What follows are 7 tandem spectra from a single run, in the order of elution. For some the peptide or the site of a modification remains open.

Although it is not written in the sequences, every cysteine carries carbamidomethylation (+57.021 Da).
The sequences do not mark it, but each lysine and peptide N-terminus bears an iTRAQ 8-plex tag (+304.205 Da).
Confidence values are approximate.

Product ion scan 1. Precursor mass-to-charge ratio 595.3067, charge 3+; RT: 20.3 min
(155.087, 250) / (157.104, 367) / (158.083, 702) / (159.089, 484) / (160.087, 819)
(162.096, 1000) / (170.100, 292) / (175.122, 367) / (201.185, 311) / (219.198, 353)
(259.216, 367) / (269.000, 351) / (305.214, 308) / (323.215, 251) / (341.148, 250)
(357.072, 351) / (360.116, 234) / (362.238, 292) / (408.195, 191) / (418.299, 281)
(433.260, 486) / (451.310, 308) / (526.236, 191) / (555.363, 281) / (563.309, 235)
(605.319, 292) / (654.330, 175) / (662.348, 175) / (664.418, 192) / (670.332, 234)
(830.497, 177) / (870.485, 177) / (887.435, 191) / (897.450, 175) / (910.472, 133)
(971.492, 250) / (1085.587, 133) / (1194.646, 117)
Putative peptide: unassigned

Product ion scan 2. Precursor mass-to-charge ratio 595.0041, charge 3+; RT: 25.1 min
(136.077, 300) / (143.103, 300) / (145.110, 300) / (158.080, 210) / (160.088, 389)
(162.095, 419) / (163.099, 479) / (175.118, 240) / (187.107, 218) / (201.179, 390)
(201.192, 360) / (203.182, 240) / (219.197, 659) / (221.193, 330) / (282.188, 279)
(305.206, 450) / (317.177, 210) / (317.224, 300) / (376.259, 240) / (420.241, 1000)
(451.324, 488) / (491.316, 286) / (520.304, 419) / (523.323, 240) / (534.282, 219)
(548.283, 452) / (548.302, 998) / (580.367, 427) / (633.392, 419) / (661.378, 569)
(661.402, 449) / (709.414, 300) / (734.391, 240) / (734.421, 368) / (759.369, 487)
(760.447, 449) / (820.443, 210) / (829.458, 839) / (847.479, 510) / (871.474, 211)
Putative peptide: DQIVSVQEEK [99%]
Theoretical neutral mass: 1781.9985 Da
Precursor mass error: -4.5 ppm
Backbone bonds with an ion: 8 of 9
Source protein: Shootin-1 (SHTN1, A0ABI7WWJ3)
Location: 192-201
Ion assignments: 187.107 is internal VS | 420.241 is b1 | 451.324 is y1 | 520.304 is a2 | 548.302 is b2 | 580.367 is y2 | 633.392 is a3 | 661.378 is b3 | 709.414 is y3 | 760.447 is b4 | 820.443 is y4-NH3 | 829.458 is b5-H2O | 847.479 is b5

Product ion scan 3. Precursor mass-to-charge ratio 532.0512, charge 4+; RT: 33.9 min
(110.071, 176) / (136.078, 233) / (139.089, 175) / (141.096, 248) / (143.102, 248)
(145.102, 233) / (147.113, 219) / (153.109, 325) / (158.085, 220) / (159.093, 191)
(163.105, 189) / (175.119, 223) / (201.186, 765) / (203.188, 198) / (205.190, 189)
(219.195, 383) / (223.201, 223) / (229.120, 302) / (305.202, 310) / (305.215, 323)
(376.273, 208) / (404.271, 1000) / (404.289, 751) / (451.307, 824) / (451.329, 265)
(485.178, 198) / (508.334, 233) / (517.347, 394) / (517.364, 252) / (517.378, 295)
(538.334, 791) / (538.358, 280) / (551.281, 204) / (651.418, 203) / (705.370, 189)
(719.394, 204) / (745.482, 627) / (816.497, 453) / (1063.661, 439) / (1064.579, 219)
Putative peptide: unassigned

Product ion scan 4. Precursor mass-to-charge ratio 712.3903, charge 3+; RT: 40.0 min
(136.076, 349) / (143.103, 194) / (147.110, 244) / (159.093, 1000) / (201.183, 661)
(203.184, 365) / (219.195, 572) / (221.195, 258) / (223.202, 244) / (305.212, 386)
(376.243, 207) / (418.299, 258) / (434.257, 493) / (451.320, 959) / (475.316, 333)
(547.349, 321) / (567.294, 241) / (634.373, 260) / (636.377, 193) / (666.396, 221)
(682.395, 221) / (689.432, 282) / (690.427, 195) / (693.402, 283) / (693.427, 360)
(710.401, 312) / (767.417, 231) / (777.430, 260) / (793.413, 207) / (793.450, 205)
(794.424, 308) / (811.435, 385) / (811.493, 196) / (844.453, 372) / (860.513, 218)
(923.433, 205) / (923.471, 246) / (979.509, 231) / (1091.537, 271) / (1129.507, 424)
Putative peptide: ELYTWVNMQGGTK [35%]
Ion assignments: 136.076 is immonium Y | 159.093 is immonium W | 305.212 is tag ion | 434.257 is b1 | 451.320 is y1 | 547.349 is b2 | 666.396 is y4 | 682.395 is a3 | 710.401 is b3 | 777.430 is y5-NH3 | 793.450 is b4-H2O | 811.435 is b4 | 979.509 is b5-H2O

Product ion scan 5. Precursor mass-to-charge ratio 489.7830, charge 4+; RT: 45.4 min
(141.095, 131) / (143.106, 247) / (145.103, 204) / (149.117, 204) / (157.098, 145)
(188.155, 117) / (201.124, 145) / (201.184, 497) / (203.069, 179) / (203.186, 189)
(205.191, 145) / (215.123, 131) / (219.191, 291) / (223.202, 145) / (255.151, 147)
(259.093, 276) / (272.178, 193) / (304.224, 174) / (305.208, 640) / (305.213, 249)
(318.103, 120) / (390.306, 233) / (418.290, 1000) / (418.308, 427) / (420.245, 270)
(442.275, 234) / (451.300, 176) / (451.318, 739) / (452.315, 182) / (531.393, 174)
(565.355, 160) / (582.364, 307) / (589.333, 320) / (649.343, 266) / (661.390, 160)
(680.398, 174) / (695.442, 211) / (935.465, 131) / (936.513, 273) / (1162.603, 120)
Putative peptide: LLSDSDLNVLMK [90%]
Theoretical neutral mass: 1955.1223 Da
Precursor mass error: -9.9 ppm
Backbone bonds with an ion: 5 of 11
Source protein: Armadillo repeat-containing protein 8 (ARMC8, A0ABI7Y7V2)
Location: 519-530
Ion assignments: 305.213 is tag ion | 390.306 is a1 | 418.290 is b1 | 451.318 is y1 | 582.364 is y2 | 695.442 is y3 | 1162.603 is b8

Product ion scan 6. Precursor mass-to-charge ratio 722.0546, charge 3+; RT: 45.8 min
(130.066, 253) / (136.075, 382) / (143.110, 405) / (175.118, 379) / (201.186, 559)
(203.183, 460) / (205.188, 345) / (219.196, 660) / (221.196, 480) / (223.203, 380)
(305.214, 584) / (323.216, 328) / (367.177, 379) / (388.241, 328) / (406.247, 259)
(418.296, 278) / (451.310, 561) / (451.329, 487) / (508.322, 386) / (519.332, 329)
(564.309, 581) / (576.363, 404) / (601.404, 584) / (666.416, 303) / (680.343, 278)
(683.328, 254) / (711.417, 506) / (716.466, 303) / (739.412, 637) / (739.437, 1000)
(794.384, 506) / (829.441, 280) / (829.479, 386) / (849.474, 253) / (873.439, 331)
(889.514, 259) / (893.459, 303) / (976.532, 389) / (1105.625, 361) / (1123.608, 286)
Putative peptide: VQLAMQTYEMVDK [60%]
Ion assignments: 136.075 is immonium Y | 305.214 is tag ion | 451.310 is y1 | 716.466 is b4 | 829.479 is b5-H2O

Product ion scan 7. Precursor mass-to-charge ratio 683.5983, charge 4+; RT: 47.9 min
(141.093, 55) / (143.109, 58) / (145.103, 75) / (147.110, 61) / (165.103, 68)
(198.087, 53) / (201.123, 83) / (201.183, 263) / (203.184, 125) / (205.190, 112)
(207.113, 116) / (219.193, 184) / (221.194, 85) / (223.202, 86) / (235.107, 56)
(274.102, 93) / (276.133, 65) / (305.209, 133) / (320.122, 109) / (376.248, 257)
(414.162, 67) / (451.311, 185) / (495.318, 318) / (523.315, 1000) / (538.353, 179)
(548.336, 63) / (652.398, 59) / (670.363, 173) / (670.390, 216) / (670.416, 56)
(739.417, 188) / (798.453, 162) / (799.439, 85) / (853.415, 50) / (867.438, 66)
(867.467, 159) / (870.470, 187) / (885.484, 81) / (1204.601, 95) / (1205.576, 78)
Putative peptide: no reliable match

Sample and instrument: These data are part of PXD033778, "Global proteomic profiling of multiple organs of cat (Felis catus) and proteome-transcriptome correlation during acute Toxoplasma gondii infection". Derived from Felis catus. Cats were orally infected with Toxoplasma gondii PRU cysts or given PBS, and six organs were harvested on day 7 post-infection. iTRAQ 8-plex proteomics compared infected and control cats in each organ. Conditions of this sample: time: 7 days post-infection. Digested with trypsin. Recorded on TripleTOF 5600.